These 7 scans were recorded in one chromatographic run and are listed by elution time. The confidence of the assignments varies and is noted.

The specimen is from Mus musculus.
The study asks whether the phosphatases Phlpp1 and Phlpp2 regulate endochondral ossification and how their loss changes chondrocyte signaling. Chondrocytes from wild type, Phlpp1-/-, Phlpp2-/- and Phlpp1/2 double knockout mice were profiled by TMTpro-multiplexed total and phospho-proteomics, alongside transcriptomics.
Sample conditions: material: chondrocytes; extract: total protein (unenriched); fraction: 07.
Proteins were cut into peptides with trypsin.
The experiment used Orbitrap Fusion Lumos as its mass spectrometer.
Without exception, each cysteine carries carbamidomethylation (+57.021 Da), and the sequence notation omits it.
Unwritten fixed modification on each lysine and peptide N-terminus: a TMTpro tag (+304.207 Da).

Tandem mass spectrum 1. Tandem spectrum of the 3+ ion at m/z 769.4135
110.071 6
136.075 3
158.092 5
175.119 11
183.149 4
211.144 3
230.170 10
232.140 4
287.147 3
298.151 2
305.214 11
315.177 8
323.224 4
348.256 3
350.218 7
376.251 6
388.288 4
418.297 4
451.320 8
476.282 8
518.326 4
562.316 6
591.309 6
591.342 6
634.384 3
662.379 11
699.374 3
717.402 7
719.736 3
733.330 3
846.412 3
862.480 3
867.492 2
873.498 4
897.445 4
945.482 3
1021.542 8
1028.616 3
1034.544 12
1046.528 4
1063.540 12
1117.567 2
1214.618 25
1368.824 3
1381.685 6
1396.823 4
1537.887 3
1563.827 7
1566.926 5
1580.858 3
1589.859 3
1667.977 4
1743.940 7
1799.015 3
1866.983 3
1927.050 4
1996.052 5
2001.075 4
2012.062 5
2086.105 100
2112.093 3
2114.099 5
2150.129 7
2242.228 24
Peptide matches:
1) AASGAPLRPATVLGTM[Oxidation]EMGR [0.45]
2) AASGAPLRPATVLGTMEM[Oxidation]GR [0.45]
The site of the modification is ambiguous.
Protein's organism: Mus musculus
Annotated peaks (top candidate):
110.071 6 ?
136.075 3 ?
158.092 5 y1-NH3
175.119 11 y1
183.149 4 ?
211.144 3 ?
230.170 10 ?
232.140 4 y2
287.147 3 ?
298.151 2 ?
305.214 11 intact tag
315.177 8 ?
323.224 4 ?
348.256 3 a1
350.218 7 ?
376.251 6 b1
388.288 4 ?
418.297 4 ?
451.320 8 ?
476.282 8 ?
518.326 4 ?
562.316 6 ?
591.309 6 ?
591.342 6 b4
634.384 3 a5
662.379 11 b5
699.374 3 ?
717.402 7 ?
719.736 3 ?
733.330 3 y7-CH4SO
846.412 3 y8-CH4SO
862.480 3 ?
867.492 2 ?
873.498 4 ?
897.445 4 ?
945.482 3 y9-CH4SO
1021.542 8 ?
1028.616 3 b8
1034.544 12 ?
1046.528 4 y10-CH4SO
1063.540 12 ?
1117.567 2 y11-CH4SO
1214.618 25 y12-CH4SO
1368.824 3 a12
1381.685 6 ?
1396.823 4 b12
1537.887 3 ?
1563.827 7 ?
1566.926 5 b14
1580.858 3 y15-CH4SO
1589.859 3 ?
1667.977 4 b15
1743.940 7 ?
1799.015 3 ?
1866.983 3 y19-CH4SO
1927.050 4 ?
1996.052 5 ?
2001.075 4 ?
2012.062 5 ?
2086.105 100 ?
2112.093 3 ?
2114.099 5 b19-H2O
2150.129 7 ?
2242.228 24 ?

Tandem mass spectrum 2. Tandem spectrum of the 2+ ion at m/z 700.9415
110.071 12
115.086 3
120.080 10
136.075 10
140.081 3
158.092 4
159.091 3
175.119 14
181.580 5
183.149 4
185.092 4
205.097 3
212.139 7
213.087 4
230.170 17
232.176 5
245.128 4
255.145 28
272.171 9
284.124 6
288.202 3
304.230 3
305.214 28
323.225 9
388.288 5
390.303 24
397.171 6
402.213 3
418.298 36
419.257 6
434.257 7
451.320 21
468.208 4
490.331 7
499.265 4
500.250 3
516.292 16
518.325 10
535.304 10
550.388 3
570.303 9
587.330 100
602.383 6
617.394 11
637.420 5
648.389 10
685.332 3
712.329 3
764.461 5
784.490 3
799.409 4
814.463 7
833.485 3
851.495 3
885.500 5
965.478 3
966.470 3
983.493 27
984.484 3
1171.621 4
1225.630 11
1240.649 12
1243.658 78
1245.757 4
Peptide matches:
1) GGVVFSVK [0.90]
Modifications: only the fixed ones; Protein's organism: Mus musculus
Annotated peaks:
110.071 12 ?
115.086 3 ?
120.080 10 immonium F
136.075 10 ?
140.081 3 ?
158.092 4 ?
159.091 3 ?
175.119 14 ?
181.580 5 ?
183.149 4 ?
185.092 4 ?
205.097 3 ?
212.139 7 ?
213.087 4 ?
230.170 17 ?
232.176 5 ?
245.128 4 ?
255.145 28 ?
272.171 9 ?
284.124 6 ?
288.202 3 ?
304.230 3 ?
305.214 28 intact tag
323.225 9 ?
388.288 5 ?
390.303 24 ?
397.171 6 ?
402.213 3 ?
418.298 36 ?
419.257 6 b2
434.257 7 ?
451.320 21 y1
468.208 4 ?
490.331 7 a3
499.265 4 ?
500.250 3 ?
516.292 16 ?
518.325 10 b3
535.304 10 ?
550.388 3 y2
570.303 9 ?
587.330 100 ?
602.383 6 ?
617.394 11 b4
637.420 5 y3
648.389 10 ?
685.332 3 ?
712.329 3 ?
764.461 5 b5
784.490 3 y4
799.409 4 ?
814.463 7 ?
833.485 3 b6-H2O
851.495 3 b6
885.500 5 ?
965.478 3 ?
966.470 3 ?
983.493 27 ?
984.484 3 ?
1171.621 4 ?
1225.630 11 ?
1240.649 12 ?
1243.658 78 ?
1245.757 4 ?

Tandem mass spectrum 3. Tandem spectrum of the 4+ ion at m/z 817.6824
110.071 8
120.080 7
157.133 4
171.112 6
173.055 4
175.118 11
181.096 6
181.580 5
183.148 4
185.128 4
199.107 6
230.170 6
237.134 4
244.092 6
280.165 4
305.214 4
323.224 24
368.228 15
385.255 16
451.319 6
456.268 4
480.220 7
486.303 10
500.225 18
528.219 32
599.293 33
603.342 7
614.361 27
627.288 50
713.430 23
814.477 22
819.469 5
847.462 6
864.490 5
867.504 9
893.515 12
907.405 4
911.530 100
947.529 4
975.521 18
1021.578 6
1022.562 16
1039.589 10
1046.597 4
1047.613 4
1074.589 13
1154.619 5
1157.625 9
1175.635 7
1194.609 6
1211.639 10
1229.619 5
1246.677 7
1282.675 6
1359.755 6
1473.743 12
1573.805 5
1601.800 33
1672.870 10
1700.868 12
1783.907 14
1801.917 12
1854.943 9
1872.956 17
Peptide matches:
1) FGGEHVPNSPFQVTALAGDQPTVQTPLR [0.99]
Modifications: only the fixed ones; Protein's organism: Mus musculus
Annotated peaks:
110.071 8 immonium H
120.080 7 immonium F
157.133 4 internal AL-CO
171.112 6 internal PT-CO
173.055 4 internal GD
175.118 11 y1
181.096 6 internal PT-H2O
181.580 5 ?
183.148 4 ?
185.128 4 internal AL
199.107 6 internal PT
230.170 6 ?
237.134 4 internal HV
244.092 6 internal DQ
280.165 4 ?
305.214 4 intact tag
323.224 24 ?
368.228 15 y3-NH3
385.255 16 y3
451.319 6 ?
456.268 4 y8^2
480.220 7 ?
486.303 10 y4
500.225 18 ?
528.219 32 ?
599.293 33 ?
603.342 7 ?
614.361 27 y5
627.288 50 ?
713.430 23 y6
814.477 22 y7
819.469 5 ?
847.462 6 ?
864.490 5 ?
867.504 9 ?
893.515 12 y8-H2O
907.405 4 ?
911.530 100 y8
947.529 4 ?
975.521 18 ?
1021.578 6 y9-H2O
1022.562 16 y9-NH3
1039.589 10 y9
1046.597 4 ?
1047.613 4 ?
1074.589 13 ?
1154.619 5 y10
1157.625 9 ?
1175.635 7 ?
1194.609 6 y11-NH3
1211.639 10 y11
1229.619 5 b9
1246.677 7 ?
1282.675 6 y12
1359.755 6 ?
1473.743 12 b11
1573.805 5 a12
1601.800 33 b12
1672.870 10 a13
1700.868 12 b13
1783.907 14 b14-H2O
1801.917 12 b14
1854.943 9 b15-H2O
1872.956 17 b15

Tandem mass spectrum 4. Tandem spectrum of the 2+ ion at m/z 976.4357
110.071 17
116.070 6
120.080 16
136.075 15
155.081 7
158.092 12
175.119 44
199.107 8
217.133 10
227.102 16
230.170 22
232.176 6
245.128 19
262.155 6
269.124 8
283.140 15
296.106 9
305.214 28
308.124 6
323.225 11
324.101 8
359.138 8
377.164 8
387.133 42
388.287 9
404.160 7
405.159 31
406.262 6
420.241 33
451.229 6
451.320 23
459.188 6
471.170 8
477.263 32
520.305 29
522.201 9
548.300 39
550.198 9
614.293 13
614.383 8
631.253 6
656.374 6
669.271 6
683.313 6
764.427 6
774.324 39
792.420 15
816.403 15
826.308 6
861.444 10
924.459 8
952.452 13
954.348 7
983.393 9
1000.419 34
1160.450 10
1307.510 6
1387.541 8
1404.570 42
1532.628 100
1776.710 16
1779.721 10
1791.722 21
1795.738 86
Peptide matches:
1) DGAPFCPECYFER [0.99]
Modifications: only the fixed ones; Protein's organism: Mus musculus
Annotated peaks:
110.071 17 ?
116.070 6 ?
120.080 16 immonium F
136.075 15 immonium Y
155.081 7 ?
158.092 12 y1-NH3
175.119 44 y1
199.107 8 internal PE-CO
217.133 10 internal PF-CO
227.102 16 internal PE
230.170 22 ?
232.176 6 ?
245.128 19 internal PF
262.155 6 ?
269.124 8 ?
283.140 15 ?
296.106 9 internal CY-CO
305.214 28 intact tag
308.124 6 ?
323.225 11 ?
324.101 8 internal CY
359.138 8 ?
377.164 8 ?
387.133 42 internal CPE
388.287 9 ?
404.160 7 ?
405.159 31 internal PFC
406.262 6 ?
420.241 33 b1
451.229 6 y3
451.320 23 ?
459.188 6 ?
471.170 8 internal CYF
477.263 32 b2
520.305 29 a3
522.201 9 ?
548.300 39 b3
550.198 9 internal PECY
614.293 13 y4
614.383 8 ?
631.253 6 internal PFCPE
656.374 6 ?
669.271 6 ?
683.313 6 ?
764.427 6 a5
774.324 39 y5
792.420 15 b5
816.403 15 ?
826.308 6 internal PECYFE
861.444 10 ?
924.459 8 a6
952.452 13 b6
954.348 7 ?
983.393 9 y7-NH3
1000.419 34 y7
1160.450 10 y8
1307.510 6 y9
1387.541 8 y10-NH3
1404.570 42 y10
1532.628 100 y12
1776.710 16 ?
1779.721 10 ?
1791.722 21 ?
1795.738 86 ?

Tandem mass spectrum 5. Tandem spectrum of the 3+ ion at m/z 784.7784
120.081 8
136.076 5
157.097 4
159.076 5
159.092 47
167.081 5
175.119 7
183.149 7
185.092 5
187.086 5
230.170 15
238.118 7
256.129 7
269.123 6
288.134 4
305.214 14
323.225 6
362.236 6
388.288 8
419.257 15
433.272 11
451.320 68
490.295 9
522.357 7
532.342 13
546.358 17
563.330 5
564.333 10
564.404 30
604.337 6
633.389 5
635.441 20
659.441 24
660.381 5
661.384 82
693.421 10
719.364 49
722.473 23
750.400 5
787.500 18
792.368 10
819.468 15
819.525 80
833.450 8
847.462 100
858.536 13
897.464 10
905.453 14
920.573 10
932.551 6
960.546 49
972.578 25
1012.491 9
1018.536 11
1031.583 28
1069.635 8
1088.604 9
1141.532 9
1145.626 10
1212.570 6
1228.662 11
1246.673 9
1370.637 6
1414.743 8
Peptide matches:
1) NLEWIAGGTWTPSALK [0.99]
Modifications: only the fixed ones; Protein's organism: Mus musculus
Annotated peaks:
120.081 8 ?
136.076 5 ?
157.097 4 internal PS-CO
159.076 5 internal GT
159.092 47 immonium W
167.081 5 internal PS-H2O
175.119 7 ?
183.149 7 ?
185.092 5 internal PS
187.086 5 ?
230.170 15 ?
238.118 7 internal PSA-H2O
256.129 7 internal PSA
269.123 6 ?
288.134 4 internal TW
305.214 14 intact tag
323.225 6 ?
362.236 6 ?
388.288 8 ?
419.257 15 b1
433.272 11 ?
451.320 68 y1
490.295 9 ?
522.357 7 ?
532.342 13 b2
546.358 17 ?
563.330 5 ?
564.333 10 ?
564.404 30 y2
604.337 6 ?
633.389 5 a3
635.441 20 y3
659.441 24 ?
660.381 5 ?
661.384 82 b3
693.421 10 ?
719.364 49 ?
722.473 23 y4
750.400 5 ?
787.500 18 ?
792.368 10 ?
819.468 15 a4
819.525 80 y5
833.450 8 ?
847.462 100 b4
858.536 13 ?
897.464 10 ?
905.453 14 ?
920.573 10 y6
932.551 6 a5
960.546 49 b5
972.578 25 ?
1012.491 9 ?
1018.536 11 ?
1031.583 28 b6
1069.635 8 ?
1088.604 9 b7
1141.532 9 ?
1145.626 10 b8
1212.570 6 ?
1228.662 11 b9-H2O
1246.673 9 b9
1370.637 6 ?
1414.743 8 b10-H2O

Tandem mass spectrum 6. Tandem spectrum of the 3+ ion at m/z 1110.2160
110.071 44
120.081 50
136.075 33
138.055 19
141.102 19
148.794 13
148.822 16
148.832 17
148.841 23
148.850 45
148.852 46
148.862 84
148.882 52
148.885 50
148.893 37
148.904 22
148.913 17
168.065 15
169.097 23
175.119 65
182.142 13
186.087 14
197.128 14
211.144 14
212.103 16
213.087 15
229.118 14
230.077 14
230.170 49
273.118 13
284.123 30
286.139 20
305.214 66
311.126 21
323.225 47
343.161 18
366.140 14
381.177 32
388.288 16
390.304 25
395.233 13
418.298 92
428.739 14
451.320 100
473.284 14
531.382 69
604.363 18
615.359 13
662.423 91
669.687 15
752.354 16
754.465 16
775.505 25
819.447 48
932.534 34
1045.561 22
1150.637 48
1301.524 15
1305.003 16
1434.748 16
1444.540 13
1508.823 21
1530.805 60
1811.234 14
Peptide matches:
1) IIMIGDGATDM[Oxidation]EACPPADAFIGFGGNVIR [0.90]
Modifications: oxidation on M11; Protein's organism: Mus musculus
Annotated peaks:
110.071 44 ?
120.081 50 immonium F
136.075 33 ?
138.055 19 ?
141.102 19 ?
148.794 13 ?
148.822 16 ?
148.832 17 ?
148.841 23 ?
148.850 45 ?
148.852 46 ?
148.862 84 ?
148.882 52 ?
148.885 50 ?
148.893 37 ?
148.904 22 ?
148.913 17 ?
168.065 15 ?
169.097 23 ?
175.119 65 y1
182.142 13 ?
186.087 14 ?
197.128 14 ?
211.144 14 ?
212.103 16 ?
213.087 15 ?
229.118 14 ?
230.077 14 internal GDG
230.170 49 ?
273.118 13 ?
284.123 30 internal PAD
286.139 20 internal IGD
305.214 66 intact tag
311.126 21 ?
323.225 47 ?
343.161 18 internal IGDG
366.140 14 ?
381.177 32 internal PPAD
388.288 16 ?
390.304 25 a1
395.233 13 ?
418.298 92 b1
428.739 14 ?
451.320 100 ?
473.284 14 ?
531.382 69 b2
604.363 18 ?
615.359 13 y6
662.423 91 b3
669.687 15 ?
752.354 16 ?
754.465 16 ?
775.505 25 b4
819.447 48 y8
932.534 34 y9
1045.561 22 ?
1150.637 48 y11
1301.524 15 ?
1305.003 16 ?
1434.748 16 ?
1444.540 13 ?
1508.823 21 ?
1530.805 60 y15
1811.234 14 ?

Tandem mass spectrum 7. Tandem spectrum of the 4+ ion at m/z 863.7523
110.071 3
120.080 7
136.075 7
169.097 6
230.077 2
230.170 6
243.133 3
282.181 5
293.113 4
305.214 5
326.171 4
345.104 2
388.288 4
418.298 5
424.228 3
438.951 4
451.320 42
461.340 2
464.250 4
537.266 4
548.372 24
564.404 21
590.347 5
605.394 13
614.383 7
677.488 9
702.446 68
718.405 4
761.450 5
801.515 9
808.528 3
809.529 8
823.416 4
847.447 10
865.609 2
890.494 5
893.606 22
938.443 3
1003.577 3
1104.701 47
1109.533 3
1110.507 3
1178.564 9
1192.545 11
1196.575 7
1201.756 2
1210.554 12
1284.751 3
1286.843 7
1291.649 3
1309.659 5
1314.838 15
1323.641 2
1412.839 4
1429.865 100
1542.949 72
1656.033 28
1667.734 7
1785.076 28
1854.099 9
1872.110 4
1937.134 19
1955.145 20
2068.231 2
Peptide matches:
1) KGVPNPIDLLESTLYESSVVPGPK [0.99]
Modifications: only the fixed ones; Protein's organism: Mus musculus
Annotated peaks:
110.071 3 ?
120.080 7 ?
136.075 7 immonium Y
169.097 6 ?
230.077 2 ?
230.170 6 ?
243.133 3 internal LE
282.181 5 ?
293.113 4 internal YE
305.214 5 intact tag
326.171 4 internal PID
345.104 2 ?
388.288 4 ?
418.298 5 ?
424.228 3 ?
438.951 4 ?
451.320 42 y1
461.340 2 ?
464.250 4 ?
537.266 4 internal PNPID
548.372 24 y2
564.404 21 ?
590.347 5 ?
605.394 13 y3
614.383 7 ?
677.488 9 ?
702.446 68 y4
718.405 4 ?
761.450 5 ?
801.515 9 y5
808.528 3 ?
809.529 8 ?
823.416 4 ?
847.447 10 ?
865.609 2 a3
890.494 5 ?
893.606 22 b3
938.443 3 ?
1003.577 3 ?
1104.701 47 b5
1109.533 3 ?
1110.507 3 ?
1178.564 9 ?
1192.545 11 ?
1196.575 7 ?
1201.756 2 b6
1210.554 12 ?
1284.751 3 ?
1286.843 7 a7
1291.649 3 ?
1309.659 5 ?
1314.838 15 b7
1323.641 2 ?
1412.839 4 b8-NH3
1429.865 100 b8
1542.949 72 b9
1656.033 28 b10
1667.734 7 ?
1785.076 28 b11
1854.099 9 b12-H2O
1872.110 4 b12
1937.134 19 ?
1955.145 20 b13-H2O
2068.231 2 b14-H2O